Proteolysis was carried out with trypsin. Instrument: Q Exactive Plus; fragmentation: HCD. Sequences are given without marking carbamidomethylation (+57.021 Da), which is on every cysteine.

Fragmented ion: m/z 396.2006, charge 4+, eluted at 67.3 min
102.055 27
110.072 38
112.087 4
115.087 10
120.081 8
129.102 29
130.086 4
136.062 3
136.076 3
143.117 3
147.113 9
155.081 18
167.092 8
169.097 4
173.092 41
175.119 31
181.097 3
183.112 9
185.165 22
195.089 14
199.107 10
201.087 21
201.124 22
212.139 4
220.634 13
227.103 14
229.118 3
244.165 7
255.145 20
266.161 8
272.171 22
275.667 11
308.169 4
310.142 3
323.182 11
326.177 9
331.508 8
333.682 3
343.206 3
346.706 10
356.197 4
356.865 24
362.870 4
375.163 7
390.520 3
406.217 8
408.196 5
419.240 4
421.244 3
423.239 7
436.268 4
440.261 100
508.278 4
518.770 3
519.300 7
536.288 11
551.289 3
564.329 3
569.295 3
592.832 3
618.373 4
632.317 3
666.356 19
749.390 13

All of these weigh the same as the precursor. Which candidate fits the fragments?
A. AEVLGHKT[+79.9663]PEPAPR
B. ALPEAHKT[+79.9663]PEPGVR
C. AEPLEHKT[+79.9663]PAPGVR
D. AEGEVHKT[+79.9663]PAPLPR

Candidate A: AEVLGHKT[+79.9663]PEPAPR. Matched fragment ions of the b and y series: 9 for A, 2 for B, 2 for C and 3 for D.

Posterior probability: 0.99
Annotation: 175.119 (y_1+), 272.171 (y_2+), 343.206 (y_3+), 440.261 (y_4+), 220.634 (y_4++), 666.356 (y_6+), 333.682 (y_6++), 390.520 (y_10+++), 201.087 (b_2+), 255.145 (y_2-NH3+), 423.239 (y_4-NH3+), 551.289 (y_5-H2O+), 749.390 (y_7-H3PO4+), 536.288 (y_10-H3PO4++), 592.832 (y_11-H3PO4++), 173.092 (a_2+), 167.092 (int. GH-CO), 169.097 (int. PA), 195.089 (int. GH), 199.107 (int. PE-CO), 201.124 (int. EV-CO), 227.103 (int. PE), 229.118 (int. EV), 266.161 (int. HK), 308.169 (int. LGH), 323.182 (int. GHK), 436.268 (int. LGHK), 102.055 (imm(E)), 110.072 (imm(H)), 112.087 (imm(R-NH3))